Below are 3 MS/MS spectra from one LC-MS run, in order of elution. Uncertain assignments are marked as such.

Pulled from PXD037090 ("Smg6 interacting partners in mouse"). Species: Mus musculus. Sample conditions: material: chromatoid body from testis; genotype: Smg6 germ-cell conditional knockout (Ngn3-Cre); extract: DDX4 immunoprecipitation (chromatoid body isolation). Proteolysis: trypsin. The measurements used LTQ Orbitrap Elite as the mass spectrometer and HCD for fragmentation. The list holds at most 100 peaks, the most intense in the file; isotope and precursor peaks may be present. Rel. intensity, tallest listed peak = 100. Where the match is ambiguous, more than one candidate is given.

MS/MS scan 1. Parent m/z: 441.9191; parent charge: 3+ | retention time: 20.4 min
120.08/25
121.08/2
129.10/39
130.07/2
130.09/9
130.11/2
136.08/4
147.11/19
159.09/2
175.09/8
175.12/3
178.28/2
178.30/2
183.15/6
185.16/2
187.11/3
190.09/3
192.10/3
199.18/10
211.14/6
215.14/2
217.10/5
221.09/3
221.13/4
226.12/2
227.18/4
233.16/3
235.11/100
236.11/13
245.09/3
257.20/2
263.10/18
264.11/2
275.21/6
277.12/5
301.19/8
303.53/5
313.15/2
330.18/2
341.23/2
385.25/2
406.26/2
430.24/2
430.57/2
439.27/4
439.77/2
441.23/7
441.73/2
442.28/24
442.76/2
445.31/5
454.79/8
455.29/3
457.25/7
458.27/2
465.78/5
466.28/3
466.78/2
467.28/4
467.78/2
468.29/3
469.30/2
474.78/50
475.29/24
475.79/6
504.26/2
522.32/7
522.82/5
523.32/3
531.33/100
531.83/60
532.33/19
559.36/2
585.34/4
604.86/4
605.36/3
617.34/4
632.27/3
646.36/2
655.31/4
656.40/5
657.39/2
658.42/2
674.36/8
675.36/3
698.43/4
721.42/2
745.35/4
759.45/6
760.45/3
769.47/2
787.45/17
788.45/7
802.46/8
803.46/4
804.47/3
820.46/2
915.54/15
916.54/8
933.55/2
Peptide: DFLARFEGLKK (0.50); else DFIARFEGLKK (0.50)
Leucine and isoleucine cannot be told apart here.
Observed mass: 1322.735 Da
Fragment ions (first sequence): 147.11 -> y(1) +K | 275.21 -> y(2) +K | 445.31 -> y(4) +GL | 721.42 -> y(6) +FE | 439.27 -> y(7)(2+) +R | 474.78 -> y(8)(2+) +A | 531.33 -> y(9)(2+) +L | 604.86 -> y(10)(2+) +F | 263.10 -> b(2) +DF | 129.10 -> y(1)-H2O | 130.09 -> y(1)-NH3 | 257.20 -> y(2)-H2O | 465.78 -> y(8)-H2O(2+) | 522.32 -> y(9)-H2O(2+) | 245.09 -> b(2)-H2O | 235.11 -> a(2) | 277.12 -> int FE | 341.23 -> int LAR | 504.26 -> int ARFE | 120.08 -> imm. F | 121.08 -> imm. F iso1 | 130.11 -> y(1)-H2O iso1 | 236.11 -> a(2) iso1 | 264.11 -> b(2) iso1 | 439.77 -> y(7)(2+) iso1 | 466.28 -> y(8)-H2O(2+) iso1 | 466.78 -> y(8)-H2O(2+) iso2 | 475.29 -> y(8)(2+) iso1 | 475.79 -> y(8)(2+) iso2 | 522.82 -> y(9)-H2O(2+) iso1 | 523.32 -> y(9)-H2O(2+) iso2 | 531.83 -> y(9)(2+) iso1 | 532.33 -> y(9)(2+) iso2 | 605.36 -> y(10)(2+) iso1

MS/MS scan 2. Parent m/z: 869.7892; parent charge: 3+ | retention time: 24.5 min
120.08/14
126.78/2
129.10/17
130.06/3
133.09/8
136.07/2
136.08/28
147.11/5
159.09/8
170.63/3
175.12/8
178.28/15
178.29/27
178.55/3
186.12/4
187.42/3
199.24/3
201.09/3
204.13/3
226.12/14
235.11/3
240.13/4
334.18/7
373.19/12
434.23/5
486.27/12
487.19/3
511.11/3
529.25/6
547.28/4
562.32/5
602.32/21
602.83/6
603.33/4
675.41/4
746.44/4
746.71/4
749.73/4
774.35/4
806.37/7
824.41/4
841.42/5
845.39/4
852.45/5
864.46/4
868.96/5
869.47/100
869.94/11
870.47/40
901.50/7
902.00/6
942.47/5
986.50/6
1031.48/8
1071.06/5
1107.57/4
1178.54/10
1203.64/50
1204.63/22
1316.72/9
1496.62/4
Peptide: LGYAGNTEPQFIIPSC(cam)IAIKESAK (0.90)
Theoretical neutral mass: 2606.3414 Da | Precursor mass error: +1.7 ppm | Observed mass: 2606.346 Da | Stretches of unproven order: L1-Y3, A4-E8, P9-Q10, P14-I17, E21-A23
Fragment ions: 147.11 -> y(1) +K | 434.23 -> y(4) +ESA | 562.32 -> y(5) +K | 675.41 -> y(6) +I | 746.44 -> y(7) +A | 1203.64 -> y(11) | 602.32 -> y(11)(2+) | 1316.72 -> y(12) +I | 901.50 -> y(16)(2+) | 334.18 -> b(3) +LGY | 806.37 -> b(8) | 1031.48 -> b(10) +PQ | 1178.54 -> b(11) +F | 129.10 -> y(1)-H2O | 226.12 -> int PQ | 373.19 -> int PQF | 486.27 -> int PQFI | 529.25 -> int PSC(cam)IA | 120.08 -> imm. F | 136.08 -> imm. Y | 602.83 -> y(11)(2+) iso1 | 603.33 -> y(11)(2+) iso2 | 902.00 -> y(16)(2+) iso1 | 1204.63 -> y(11) iso1

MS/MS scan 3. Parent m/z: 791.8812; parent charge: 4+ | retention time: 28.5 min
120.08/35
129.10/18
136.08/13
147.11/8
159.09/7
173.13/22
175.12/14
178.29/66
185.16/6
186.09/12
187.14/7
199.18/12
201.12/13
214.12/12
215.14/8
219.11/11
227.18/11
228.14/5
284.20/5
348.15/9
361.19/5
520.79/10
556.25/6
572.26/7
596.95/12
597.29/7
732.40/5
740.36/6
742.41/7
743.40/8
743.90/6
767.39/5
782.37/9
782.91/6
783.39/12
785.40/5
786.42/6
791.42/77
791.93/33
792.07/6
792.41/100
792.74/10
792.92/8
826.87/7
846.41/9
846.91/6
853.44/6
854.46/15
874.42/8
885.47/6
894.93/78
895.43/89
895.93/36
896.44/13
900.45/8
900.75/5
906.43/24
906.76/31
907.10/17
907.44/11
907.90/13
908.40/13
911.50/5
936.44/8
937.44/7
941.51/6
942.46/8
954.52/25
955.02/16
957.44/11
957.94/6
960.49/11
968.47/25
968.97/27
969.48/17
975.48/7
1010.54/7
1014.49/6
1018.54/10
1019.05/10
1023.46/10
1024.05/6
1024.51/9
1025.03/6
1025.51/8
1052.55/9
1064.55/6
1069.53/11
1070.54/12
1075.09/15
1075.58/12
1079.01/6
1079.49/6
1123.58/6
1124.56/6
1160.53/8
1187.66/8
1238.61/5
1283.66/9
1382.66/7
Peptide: VNFSPPGDTSNLFPGTWYLERVDEMHR (0.90)
Theoretical neutral mass: 3163.4822 Da | Precursor mass error: +4.3 ppm | Observed mass: 3163.496 Da | Stretches of unproven order: V1-N2, P5-L12, G15-E20, R21-D23, E24-H26
Fragment ions: 175.12 -> y(1) +R | 572.26 -> y(4) +EMH | 942.46 -> y(7) +RVD | 846.41 -> y(13)(2+) | 894.93 -> y(14)(2+) +P | 596.95 -> y(14)(3+) | 968.47 -> y(15)(2+) +F | 906.43 -> y(23)(3+) | 214.12 -> b(2) +VN | 361.19 -> b(3) +F | 120.08 -> imm. F | 136.08 -> imm. Y | 159.09 -> imm. W | 597.29 -> y(14)(3+) iso1 | 846.91 -> y(13)(2+) iso1 | 895.43 -> y(14)(2+) iso1 | 895.93 -> y(14)(2+) iso2 | 896.44 -> y(14)(2+) iso3 | 906.76 -> y(23)(3+) iso1 | 907.10 -> y(23)(3+) iso2 | 907.44 -> y(23)(3+) iso3 | 968.97 -> y(15)(2+) iso1